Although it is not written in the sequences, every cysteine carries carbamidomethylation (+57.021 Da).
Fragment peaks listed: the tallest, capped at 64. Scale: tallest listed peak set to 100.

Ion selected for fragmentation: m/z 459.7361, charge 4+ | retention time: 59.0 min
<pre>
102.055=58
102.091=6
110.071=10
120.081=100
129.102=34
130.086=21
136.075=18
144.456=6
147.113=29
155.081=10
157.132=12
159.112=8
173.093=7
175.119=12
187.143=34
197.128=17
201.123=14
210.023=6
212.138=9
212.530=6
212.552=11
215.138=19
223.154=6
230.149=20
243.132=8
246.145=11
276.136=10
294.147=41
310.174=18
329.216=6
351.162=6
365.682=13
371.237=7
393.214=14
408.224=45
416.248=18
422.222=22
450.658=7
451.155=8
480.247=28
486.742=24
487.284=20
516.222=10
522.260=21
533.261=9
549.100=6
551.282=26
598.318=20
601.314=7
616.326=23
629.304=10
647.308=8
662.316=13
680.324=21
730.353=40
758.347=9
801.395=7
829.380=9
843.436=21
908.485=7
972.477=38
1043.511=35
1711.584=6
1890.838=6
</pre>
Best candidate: TIRPM[Oxidation]DIEAIEASVM[Oxidation]K
Posterior probability: 99%
Calculated monoisotopic mass: 1834.9169 Da
Error: -0.9 ppm
Bond coverage: 12 of 15
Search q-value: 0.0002
Stretches of unproven order: T1-I2, P4-D6
Ions assigned: {"102.055": "immonium E", "129.102": "y1-H2O", "130.086": "y1-NH3", "147.113": "y1", "187.143": "a2", "197.128": "b2-H2O", "215.138": "b2", "230.149": "y2-CH4SO", "243.132": "int IE", "276.136": "y2-H2O", "294.147": "y2", "329.216": "y3-CH4SO", "365.682": "b6++", "371.237": "b3", "393.214": "y3", "416.248": "y4-CH4SO", "422.222": "b7++", "480.247": "y4", "486.742": "b8++", "487.284": "y5-CH4SO", "516.222": "int RPM[Oxidation]D", "522.260": "b9++", "551.282": "y5", "616.326": "y6-CH4SO", "662.316": "y6-H2O", "680.324": "y6", "730.353": "b6", "843.436": "b7", "908.485": "b8-CH4SO", "972.477": "b8", "1043.511": "b9"}

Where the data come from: The study covers Mus musculus and Rattus norvegicus. The sample: material: brain plasma membrane-enriched fraction; genotype: TRPC1 knockout; treatment: affinity purification with anti-TRPC1 antibodies (1A+1B); extract: solubilised in ComplexioLyte CL-91. Peptides were produced with trypsin as the protease.